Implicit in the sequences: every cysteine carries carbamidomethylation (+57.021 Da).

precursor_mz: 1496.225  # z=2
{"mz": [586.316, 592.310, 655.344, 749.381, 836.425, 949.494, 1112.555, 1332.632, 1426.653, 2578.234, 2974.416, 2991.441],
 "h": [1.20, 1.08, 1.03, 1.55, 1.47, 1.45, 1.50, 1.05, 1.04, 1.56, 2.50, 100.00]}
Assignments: 592.310 = y6; 1426.653 = y13; 586.316 = b6; 749.381 = b7; 949.494 = b9; 1112.555 = b10; 2991.441 = parent
Top hit: QTVSGIYSIYPAGDIPVSVYCEMISGGK (90%)
Mods: only the fixed ones
Elemental formula: C133H207N31O43S2
Explained intensity: 93%
Measured neutral mass: 2990.435 Da

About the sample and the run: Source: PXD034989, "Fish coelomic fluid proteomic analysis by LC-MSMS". The peptides come from proteins digested with trypsin. The instrument used was timsTOF Pro.